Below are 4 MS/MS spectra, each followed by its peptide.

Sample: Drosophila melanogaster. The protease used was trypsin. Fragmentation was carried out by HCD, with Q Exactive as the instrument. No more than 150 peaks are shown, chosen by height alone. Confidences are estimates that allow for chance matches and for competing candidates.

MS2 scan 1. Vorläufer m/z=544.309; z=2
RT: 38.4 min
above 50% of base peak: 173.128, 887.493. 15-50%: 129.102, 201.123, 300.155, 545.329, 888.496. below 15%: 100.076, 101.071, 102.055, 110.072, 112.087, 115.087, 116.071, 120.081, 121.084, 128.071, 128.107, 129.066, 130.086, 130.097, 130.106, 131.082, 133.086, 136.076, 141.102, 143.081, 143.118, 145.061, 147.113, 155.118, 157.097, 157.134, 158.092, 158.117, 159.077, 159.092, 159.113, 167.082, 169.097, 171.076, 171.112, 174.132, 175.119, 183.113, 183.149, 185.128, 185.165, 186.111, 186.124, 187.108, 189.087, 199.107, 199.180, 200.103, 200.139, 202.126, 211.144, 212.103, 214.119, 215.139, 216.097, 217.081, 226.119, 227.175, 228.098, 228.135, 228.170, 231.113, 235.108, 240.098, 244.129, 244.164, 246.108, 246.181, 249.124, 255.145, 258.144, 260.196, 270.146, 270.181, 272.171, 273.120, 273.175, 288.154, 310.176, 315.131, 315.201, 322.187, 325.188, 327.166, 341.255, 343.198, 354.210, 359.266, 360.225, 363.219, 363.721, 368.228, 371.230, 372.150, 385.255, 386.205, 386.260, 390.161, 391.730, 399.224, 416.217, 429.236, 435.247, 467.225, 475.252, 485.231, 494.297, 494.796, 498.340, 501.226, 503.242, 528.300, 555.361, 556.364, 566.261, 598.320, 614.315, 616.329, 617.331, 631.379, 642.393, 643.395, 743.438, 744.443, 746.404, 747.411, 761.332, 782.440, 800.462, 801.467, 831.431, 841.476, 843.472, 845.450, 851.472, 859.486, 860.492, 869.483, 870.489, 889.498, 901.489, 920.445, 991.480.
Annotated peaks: y_1 at 175.119; y_2 at 272.171; y_3 at 385.255; y_4 at 498.340; y_5 at 555.361; y_6 at 642.393; y_7 at 743.438; y_8 at 800.462; y_9 at 887.493; b_2 at 201.123; b_3 at 288.154; y_1-17 at 158.092; y_2-17 at 255.145; y_3-17 at 368.228; y_7-18(2+) at 363.219; y_8-18(2+) at 391.730; y_9-18 at 869.483; y_9-18(2+) at 435.247; b_2-18 at 183.113; b_3-18 at 270.146; b_4-18 at 327.166; a_2 at 173.128; internal GT-28 at 131.082; internal GI-28 at 143.118; internal SG at 145.061; internal GT at 159.077; internal VS-28 at 159.113; internal VS-18 at 169.097; internal TS-18 at 171.076; internal GI at 171.112; internal IP-28 at 183.149; internal VS at 187.108; internal TS at 189.087; internal II-28 at 199.180; internal IP at 211.144; internal VSG-18 at 226.119; internal II at 227.175; internal SGT-18 at 228.098; internal VSG at 244.129; internal SGT at 246.108; internal SGI at 258.144; internal SGII at 371.230; immonium R-17 at 112.087; a_2+i at 174.132; b_2+i at 202.126; y_2+i at 273.175; y_7-18(2+)+i at 363.721; y_3+i at 386.260; y_5+i at 556.364; y_6+i at 643.395; y_7+i at 744.443; y_8+i at 801.467; y_9-18+i at 870.489; y_9+i at 888.496; y_9+2i at 889.498
Interpretation: TVSGTSGIIPR
Chance of being right: 0.99
Mods: none
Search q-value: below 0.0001
Source protein: MAP/microtubule affinity-regulating kinase 3 (par-1, A1ZBL9)
Residues: 726-736

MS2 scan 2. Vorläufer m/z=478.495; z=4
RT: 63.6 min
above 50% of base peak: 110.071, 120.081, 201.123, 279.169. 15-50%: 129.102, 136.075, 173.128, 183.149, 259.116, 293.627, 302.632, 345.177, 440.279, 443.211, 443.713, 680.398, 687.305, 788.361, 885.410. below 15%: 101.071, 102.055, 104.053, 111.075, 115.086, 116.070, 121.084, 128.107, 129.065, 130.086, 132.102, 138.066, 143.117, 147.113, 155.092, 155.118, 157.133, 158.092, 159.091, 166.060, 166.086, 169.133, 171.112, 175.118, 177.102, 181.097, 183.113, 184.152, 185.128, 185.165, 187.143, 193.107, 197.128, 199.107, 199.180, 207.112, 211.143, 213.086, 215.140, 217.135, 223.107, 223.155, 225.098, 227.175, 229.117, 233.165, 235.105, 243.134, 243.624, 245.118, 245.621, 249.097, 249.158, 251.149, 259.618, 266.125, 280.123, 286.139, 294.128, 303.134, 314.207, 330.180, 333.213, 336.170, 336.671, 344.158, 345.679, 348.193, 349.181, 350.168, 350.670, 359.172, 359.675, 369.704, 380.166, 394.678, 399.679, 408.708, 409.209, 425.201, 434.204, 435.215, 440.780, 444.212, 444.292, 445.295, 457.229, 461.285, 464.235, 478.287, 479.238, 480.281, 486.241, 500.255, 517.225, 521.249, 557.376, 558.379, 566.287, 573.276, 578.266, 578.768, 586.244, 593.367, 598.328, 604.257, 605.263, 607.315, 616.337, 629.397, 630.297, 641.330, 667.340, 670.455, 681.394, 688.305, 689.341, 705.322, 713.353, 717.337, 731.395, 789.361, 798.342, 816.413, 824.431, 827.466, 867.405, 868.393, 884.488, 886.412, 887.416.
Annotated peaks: y_1 at 175.118; y_3 at 349.181; y_4 at 486.241; y_4(2+) at 243.624; y_5 at 573.276; y_6 at 630.297; y_7(2+) at 344.158; y_8 at 788.361; y_9 at 885.410; y_9(2+) at 443.211; b_2 at 266.125; b_4 at 380.166; b_5 at 517.225; b_5(2+) at 259.116; b_6 at 604.257; b_6(2+) at 302.632; b_7 at 717.337; b_7(2+) at 359.172; b_8 at 816.413; b_8(2+) at 408.708; b_9(2+) at 457.229; b_13(2+) at 641.330; y_1-17 at 158.092; y_9-18 at 867.405; y_9-17 at 868.393; y_9-18(2+) at 434.204; b_2-17 at 249.097; b_6-18 at 586.244; b_6-18(2+) at 293.627; b_7-18(2+) at 350.168; a_7 at 689.341; immonium Q at 101.071; immonium H at 110.071; immonium H+i at 111.075; b_5(2+)+i at 259.618; b_6-18(2+)+i at 294.128; b_6(2+)+i at 303.134; b_7-18(2+)+i at 350.670; b_7(2+)+i at 359.675; b_8(2+)+i at 409.209; y_9(2+)+i at 443.713; y_9(2+)+2i at 444.212; b_6+i at 605.263; y_8+i at 789.361; y_9+i at 886.412; y_9+2i at 887.416
Interpretation: HQGGHSIVPLPTGGSHSSR
Chance of being right: 0.99
Mods: none
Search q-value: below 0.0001
Source protein: ADAM10 endopeptidase (kuz, Q94902)
Residues: 1021-1039

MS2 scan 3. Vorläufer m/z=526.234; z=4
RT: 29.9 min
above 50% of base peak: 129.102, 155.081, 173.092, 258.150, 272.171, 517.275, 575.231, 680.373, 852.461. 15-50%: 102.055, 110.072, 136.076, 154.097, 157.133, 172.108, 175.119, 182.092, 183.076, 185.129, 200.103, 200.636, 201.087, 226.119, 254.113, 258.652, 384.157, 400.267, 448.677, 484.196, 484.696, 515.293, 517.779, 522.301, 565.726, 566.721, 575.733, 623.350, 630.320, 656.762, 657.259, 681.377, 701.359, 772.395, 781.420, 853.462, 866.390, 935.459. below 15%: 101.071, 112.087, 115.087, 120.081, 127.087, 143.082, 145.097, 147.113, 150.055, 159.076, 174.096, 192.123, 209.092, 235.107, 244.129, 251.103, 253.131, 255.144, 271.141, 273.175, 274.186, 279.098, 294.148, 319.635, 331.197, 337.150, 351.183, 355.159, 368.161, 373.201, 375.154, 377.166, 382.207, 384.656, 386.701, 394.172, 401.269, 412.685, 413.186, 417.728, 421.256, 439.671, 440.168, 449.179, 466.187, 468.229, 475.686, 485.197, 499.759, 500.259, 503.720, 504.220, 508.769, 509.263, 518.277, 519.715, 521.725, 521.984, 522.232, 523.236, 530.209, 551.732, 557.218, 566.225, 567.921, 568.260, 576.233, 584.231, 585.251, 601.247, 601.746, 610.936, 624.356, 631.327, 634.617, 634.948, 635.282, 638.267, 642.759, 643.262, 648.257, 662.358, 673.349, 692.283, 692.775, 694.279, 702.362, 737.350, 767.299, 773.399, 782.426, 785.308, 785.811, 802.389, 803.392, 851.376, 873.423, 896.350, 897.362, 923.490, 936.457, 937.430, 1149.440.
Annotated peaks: y_1 at 175.119; y_2 at 272.171; y_3 at 400.267; y_3(2+) at 200.636; y_4 at 515.293; y_4(2+) at 258.150; y_5 at 630.320; y_6 at 701.359; y_6(2+) at 351.183; y_7 at 772.395; y_7(2+) at 386.701; y_8 at 935.459; y_8(2+) at 468.229; y_14(2+) at 851.376; y_14(3+) at 567.921; y_15(3+) at 610.936; y_16(3+) at 634.617; b_2 at 201.087; b_5 at 530.209; b_10(2+) at 584.231; y_2-17 at 255.144; y_3-17(2+) at 192.123; b_2-18 at 183.076; b_3-18 at 254.113; b_8-18 at 897.362; b_10-18(2+) at 575.231; b_11-18(2+) at 656.762; b_11-17(2+) at 657.259; b_12-18(2+) at 692.283; b_12-17(2+) at 692.775; b_14-18(2+) at 785.308; a_1 at 102.055; a_2 at 173.092; a_3 at 244.129; internal AA-28 at 115.087; internal AA at 143.082; internal YA at 235.107; internal DY-28 at 251.103; internal DY at 279.098; internal DRNH at 523.236; immonium H at 110.072; immonium R-17 at 112.087; immonium Y at 136.076; a_2+i at 174.096; y_4(2+)+i at 258.652; y_2+i at 273.175; y_3+i at 401.269; y_14(3+)+i at 568.260; b_10-18(2+)+i at 575.733; b_10-18(2+)+2i at 576.233; y_5+i at 631.327; y_16(3+)+i at 634.948; y_16(3+)+2i at 635.282; y_6+i at 702.362; y_7+i at 773.399; b_14-18(2+)+i at 785.811; y_8+i at 936.457
Interpretation: EAAEEDRNHDYAADDKPR
Chance of being right: 0.99
Mods: none
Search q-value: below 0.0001
Source protein: FACT complex subunit spt16 (dre4, Q8IRG6)
Residues: 999-1016

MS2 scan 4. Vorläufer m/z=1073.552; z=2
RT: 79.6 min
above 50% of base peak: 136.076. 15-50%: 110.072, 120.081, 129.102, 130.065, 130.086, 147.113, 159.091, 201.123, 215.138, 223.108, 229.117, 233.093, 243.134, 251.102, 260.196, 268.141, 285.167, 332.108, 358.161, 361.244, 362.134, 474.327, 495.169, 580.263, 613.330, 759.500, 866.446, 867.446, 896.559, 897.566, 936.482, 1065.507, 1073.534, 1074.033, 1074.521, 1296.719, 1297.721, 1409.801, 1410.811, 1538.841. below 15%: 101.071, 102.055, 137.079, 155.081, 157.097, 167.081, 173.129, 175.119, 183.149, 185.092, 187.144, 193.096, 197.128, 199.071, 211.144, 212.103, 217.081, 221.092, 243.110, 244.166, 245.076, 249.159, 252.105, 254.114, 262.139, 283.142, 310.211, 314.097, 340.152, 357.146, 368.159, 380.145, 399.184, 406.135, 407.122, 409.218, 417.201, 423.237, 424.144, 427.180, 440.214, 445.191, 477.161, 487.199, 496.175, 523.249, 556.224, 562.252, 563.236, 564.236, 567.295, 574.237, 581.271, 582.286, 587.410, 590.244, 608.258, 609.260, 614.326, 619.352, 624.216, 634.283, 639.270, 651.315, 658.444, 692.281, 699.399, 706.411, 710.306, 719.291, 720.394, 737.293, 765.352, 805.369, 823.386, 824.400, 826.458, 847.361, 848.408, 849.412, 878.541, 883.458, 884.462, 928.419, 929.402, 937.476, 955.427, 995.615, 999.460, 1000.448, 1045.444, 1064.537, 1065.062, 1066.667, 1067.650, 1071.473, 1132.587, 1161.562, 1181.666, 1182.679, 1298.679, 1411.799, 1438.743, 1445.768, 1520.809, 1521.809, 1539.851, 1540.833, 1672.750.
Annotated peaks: y_1 at 147.113; y_2 at 260.196; y_3 at 361.244; y_4 at 474.327; y_5 at 587.410; y_6 at 658.444; y_7 at 759.500; y_8 at 896.559; y_9 at 995.615; y_10 at 1066.667; y_11 at 1181.666; y_12 at 1296.719; y_13 at 1409.801; y_14 at 1538.841; y_15(2+) at 826.458; b_2 at 251.102; b_3 at 380.145; b_4 at 495.169; b_5 at 608.258; b_6 at 737.293; b_15 at 1672.750; y_1-18 at 129.102; y_1-17 at 130.086; y_8-18 at 878.541; y_14-18 at 1520.809; b_2-18 at 233.093; b_3-18 at 362.134; b_4-18 at 477.161; b_5-18 at 590.244; b_6-18 at 719.291; a_2 at 223.108; a_5 at 580.263; parent-18(2+) at 1064.537; internal LT-28 at 187.144; internal LT-18 at 197.128; internal SE-18 at 199.071; internal DL-28 at 201.123; internal LT at 215.138; internal SE at 217.081; internal DL at 229.117; internal LE at 243.134; internal ED at 245.076; internal SED-18 at 314.097; internal SED at 332.108; internal EDL-18 at 340.152; internal EDL at 358.161; internal AVHT at 409.218; internal HTAI at 423.237; internal SEDL at 445.191; internal EDLE at 487.199; immonium E at 102.055; immonium H at 110.072; immonium Y at 136.076; immonium Y+i at 137.079; b_2+i at 252.105; b_4+i at 496.175; a_5+i at 581.271; b_5+i at 609.260; y_8+i at 897.566; y_11+i at 1182.679; y_12+i at 1297.721; y_13+i at 1410.811; y_14-18+i at 1521.809; y_14+i at 1539.851
Interpretation: YSEDLELDDAVHTAILTLK
Chance of being right: 0.99
Mods: none
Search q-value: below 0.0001
Source protein: Proteasome subunit alpha type-2 (Prosalpha2, P40301)
Residues: 178-196